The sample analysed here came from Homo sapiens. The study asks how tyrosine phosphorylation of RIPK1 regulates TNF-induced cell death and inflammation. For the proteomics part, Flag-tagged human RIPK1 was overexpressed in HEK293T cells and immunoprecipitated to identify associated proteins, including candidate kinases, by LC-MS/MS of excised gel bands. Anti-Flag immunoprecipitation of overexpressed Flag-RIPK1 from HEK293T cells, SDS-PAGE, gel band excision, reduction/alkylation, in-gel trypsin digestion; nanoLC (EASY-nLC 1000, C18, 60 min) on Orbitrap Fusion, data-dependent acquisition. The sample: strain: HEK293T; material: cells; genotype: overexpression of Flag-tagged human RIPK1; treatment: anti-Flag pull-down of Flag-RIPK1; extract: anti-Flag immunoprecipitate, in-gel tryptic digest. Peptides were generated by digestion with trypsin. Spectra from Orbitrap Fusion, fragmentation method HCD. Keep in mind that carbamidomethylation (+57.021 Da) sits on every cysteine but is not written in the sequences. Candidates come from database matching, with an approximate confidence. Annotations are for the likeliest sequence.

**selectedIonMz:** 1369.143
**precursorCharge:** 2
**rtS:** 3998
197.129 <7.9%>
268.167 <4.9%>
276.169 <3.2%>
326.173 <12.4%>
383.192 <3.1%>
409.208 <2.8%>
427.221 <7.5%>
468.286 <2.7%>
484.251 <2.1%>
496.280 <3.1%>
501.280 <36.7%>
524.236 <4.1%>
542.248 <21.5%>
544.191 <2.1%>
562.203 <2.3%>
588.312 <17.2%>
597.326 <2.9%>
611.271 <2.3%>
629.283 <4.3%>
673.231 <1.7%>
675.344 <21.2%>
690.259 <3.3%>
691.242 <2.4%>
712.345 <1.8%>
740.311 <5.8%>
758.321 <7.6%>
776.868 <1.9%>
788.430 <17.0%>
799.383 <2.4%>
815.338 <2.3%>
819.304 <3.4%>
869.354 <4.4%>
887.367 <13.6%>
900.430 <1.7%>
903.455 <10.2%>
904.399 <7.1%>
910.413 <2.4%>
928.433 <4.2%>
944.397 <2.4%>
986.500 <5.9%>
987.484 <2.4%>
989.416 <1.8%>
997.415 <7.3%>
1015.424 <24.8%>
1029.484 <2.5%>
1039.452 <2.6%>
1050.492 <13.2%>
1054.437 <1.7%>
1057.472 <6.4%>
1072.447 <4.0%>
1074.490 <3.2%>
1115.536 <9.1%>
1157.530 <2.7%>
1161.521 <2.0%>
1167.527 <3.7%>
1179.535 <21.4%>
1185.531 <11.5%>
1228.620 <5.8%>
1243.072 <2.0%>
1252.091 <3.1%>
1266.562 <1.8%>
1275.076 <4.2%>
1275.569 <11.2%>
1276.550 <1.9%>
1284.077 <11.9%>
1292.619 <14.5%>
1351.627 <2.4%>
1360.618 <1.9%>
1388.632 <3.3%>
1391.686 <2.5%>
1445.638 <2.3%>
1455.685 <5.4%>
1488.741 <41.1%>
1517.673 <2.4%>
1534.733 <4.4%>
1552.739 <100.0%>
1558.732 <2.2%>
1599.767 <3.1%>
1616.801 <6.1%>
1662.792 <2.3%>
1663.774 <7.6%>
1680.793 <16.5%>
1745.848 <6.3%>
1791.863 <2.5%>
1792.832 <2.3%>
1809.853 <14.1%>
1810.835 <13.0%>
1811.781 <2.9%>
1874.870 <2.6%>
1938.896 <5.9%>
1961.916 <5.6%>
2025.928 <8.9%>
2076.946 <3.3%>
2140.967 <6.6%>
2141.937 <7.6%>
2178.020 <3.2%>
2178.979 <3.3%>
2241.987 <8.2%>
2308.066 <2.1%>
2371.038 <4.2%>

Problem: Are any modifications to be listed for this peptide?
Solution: Yes - oxidation on M16.

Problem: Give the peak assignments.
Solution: y2 at 276.169 | y4 at 501.280 | y5 at 588.312 | y6 at 675.344 | y7 at 788.430 | y8 at 903.455 | y9 at 1050.492 | y10 at 1179.535 | y11 at 1292.619 | y12 at 1455.685 | y13 at 1552.739 | y13++ at 776.868 | y14 at 1680.793 | y15 at 1809.853 | y16 at 1938.896 | y17 at 2025.928 | y19 at 2241.987 | y20 at 2371.038 | y22++ at 1284.077 | b3 at 268.167 | b5 at 496.280 | b6 at 597.326 | b7 at 712.345 | b8 at 799.383 | b9 at 928.433 | b10 at 1057.472 | b11 at 1185.531 | b13 at 1445.638 | b14 at 1558.732 | y4-NH3 at 484.251 | y9-CH4SO at 986.500 | y10-CH4SO at 1115.536 | y10-H2O at 1161.521 | y11-CH4SO at 1228.620 | y12-CH4SO at 1391.686 | y13-CH4SO at 1488.741 | y13-H2O at 1534.733 | y14-CH4SO at 1616.801 | y14-H2O at 1662.792 | y14-NH3 at 1663.774 | y15-CH4SO at 1745.848 | y17-CH4SO at 1961.916 | y18-CH4SO at 2076.946 | y22-H2O++ at 1275.076 | b9-H2O at 910.413 | b10-H2O at 1039.452 | b11-H2O at 1167.527 | a5 at 468.286 | a9 at 900.430 | a11 at 1157.530 | parent-NH3++ at 1360.618 | internal PV at 197.129 | internal PVE at 326.173 | internal PVET at 427.221 | internal PVETD at 542.248 | internal PVETDS at 629.283 | y22-H2O++ M+1 at 1275.569

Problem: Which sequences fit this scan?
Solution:
* GIPVETDSEEQPYLEM[Oxidation]DLSSPQTR (0.99)